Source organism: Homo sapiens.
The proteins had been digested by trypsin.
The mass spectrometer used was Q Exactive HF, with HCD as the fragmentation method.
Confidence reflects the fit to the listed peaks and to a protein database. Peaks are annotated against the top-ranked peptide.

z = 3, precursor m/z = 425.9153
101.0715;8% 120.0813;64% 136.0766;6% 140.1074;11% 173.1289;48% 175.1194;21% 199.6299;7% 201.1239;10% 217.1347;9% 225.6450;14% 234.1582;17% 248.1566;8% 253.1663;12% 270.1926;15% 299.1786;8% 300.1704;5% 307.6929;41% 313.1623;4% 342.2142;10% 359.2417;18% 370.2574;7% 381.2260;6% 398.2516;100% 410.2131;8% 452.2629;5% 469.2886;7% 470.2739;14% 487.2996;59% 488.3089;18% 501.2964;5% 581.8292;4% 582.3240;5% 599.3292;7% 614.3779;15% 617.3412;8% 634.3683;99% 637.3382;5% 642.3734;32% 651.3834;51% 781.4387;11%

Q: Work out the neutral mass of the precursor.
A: In daltons, 1274.724, from (m/z − 1.00728) × 3.

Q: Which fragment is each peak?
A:
y1 +R 175.1194
y2 +K(+56.03) 359.2417
y3 +Q 487.2996
y4 +F 634.3683
y5 +F 781.4387
y8^2 +RQP 581.8292
b2 +LR 270.1926
b3 +Q 398.2516
b3^2 199.6299
b4^2 +P 248.1566
b5 +F 642.3734
y2-17 342.2142
y3-18 469.2886
y3-17 470.2739
y4-17 617.3412
b2-17 253.1663
b3-17 381.2260
a3 370.2574
a5 614.3779
Imm-Q 101.0715
Imm-F 120.0813

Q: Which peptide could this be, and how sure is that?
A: LRQPFFQK(+56.03)R - 90%

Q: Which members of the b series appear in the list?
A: b2, b3, b4 and b5.

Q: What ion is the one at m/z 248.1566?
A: That's b4^2 at m/z 248.1566, in other words the first 4 residues (LRQP), charge 2+.